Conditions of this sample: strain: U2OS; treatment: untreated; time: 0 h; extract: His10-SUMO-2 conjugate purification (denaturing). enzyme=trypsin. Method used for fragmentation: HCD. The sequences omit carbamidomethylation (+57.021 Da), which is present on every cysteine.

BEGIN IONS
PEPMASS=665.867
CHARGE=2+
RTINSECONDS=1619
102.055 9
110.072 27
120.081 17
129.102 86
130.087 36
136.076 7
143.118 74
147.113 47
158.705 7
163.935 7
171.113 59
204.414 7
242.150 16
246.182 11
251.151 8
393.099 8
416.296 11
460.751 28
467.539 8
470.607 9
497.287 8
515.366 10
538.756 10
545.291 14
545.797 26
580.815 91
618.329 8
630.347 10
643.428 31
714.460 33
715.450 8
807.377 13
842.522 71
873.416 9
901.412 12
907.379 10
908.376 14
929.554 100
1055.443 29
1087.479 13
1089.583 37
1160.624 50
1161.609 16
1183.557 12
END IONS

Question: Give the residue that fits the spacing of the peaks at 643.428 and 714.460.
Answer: The two peaks differ by 71.032; this matches alanine (A), residue mass 71.037.

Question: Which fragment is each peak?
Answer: 129.10 is y1-H2O; 130.09 is y1-NH3; 143.12 is a2; 147.11 is y1; 171.11 is b2; 242.15 is b3; 416.30 is y3; 515.37 is y4; 545.29 is y10²⁺; 580.82 is y11²⁺; 630.35 is y12²⁺; 643.43 is y5; 714.46 is y6; 842.52 is y8; 929.55 is y9; 1089.58 is y10; 1160.62 is y11

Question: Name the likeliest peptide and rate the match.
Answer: AVACSGAAQVRIK
Reliability: 99%

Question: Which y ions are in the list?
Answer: y1, y3, y4, y5, y6, y8, y9, y10, y11 and y12.